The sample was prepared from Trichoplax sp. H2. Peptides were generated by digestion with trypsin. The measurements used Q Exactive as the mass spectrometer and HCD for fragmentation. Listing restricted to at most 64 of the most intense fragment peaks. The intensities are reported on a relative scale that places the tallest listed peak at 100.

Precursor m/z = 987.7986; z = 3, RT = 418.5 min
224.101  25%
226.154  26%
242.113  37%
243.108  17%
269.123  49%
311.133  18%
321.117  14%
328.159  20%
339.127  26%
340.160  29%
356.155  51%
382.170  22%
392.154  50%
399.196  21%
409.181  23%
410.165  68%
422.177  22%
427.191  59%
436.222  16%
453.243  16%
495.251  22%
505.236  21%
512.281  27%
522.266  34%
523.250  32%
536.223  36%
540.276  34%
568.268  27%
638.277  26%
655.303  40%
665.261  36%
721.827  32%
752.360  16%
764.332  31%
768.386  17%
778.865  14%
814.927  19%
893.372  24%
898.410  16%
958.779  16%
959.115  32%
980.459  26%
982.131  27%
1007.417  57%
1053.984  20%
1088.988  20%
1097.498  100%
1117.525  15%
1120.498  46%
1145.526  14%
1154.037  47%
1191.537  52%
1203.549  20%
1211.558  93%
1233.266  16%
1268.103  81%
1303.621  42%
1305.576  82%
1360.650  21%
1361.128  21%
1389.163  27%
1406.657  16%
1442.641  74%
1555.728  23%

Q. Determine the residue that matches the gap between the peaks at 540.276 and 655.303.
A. Gap 115.027: aspartate (D), residue mass 115.027.

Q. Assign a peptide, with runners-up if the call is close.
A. SPGNALDISFFQEIHNALNEVENSC[Carbamidomethyl]R, 99%

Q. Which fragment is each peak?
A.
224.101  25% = b3-H2O+
226.154  26% = ?
242.113  37% = b3+
243.108  17% = internal-GNA
269.123  49% = internal-PGN
311.133  18% = ?
321.117  14% = ?
328.159  20% = a4+
339.127  26% = b4-NH3+
340.160  29% = internal-PGNA
356.155  51% = b4+
382.170  22% = ?
392.154  50% = ?
399.196  21% = a5+
409.181  23% = b5-H2O+
410.165  68% = b5-NH3+
422.177  22% = y3+
427.191  59% = b5+
436.222  16% = ?
453.243  16% = internal-PGNAL
495.251  22% = ?
505.236  21% = ?
512.281  27% = a6+
522.266  34% = b6-H2O+
523.250  32% = b6-NH3+
536.223  36% = y4+
540.276  34% = b6+
568.268  27% = internal-PGNALD
638.277  26% = b7-NH3+
655.303  40% = b7+
665.261  36% = y5+
721.827  32% = y12++
752.360  16% = ?
764.332  31% = y6+
768.386  17% = b8+
778.865  14% = ?
814.927  19% = ?
893.372  24% = y7+
898.410  16% = y15-NH3++
958.779  16% = y25+++
959.115  32% = y25+++ isotope
980.459  26% = y16++
982.131  27% = parent-NH3+++
1007.417  57% = y8+
1053.984  20% = y17++
1088.988  20% = y18-NH3++
1097.498  100% = y18++
1117.525  15% = ?
1120.498  46% = y9+
1145.526  14% = y19-NH3++
1154.037  47% = y19++
1191.537  52% = y10+
1203.549  20% = ?
1211.558  93% = y20++
1233.266  16% = ?
1268.103  81% = y21++
1303.621  42% = y22++
1305.576  82% = y11+
1360.650  21% = y23++
1361.128  21% = ?
1389.163  27% = y24++
1406.657  16% = b13+
1442.641  74% = y12+
1555.728  23% = y13+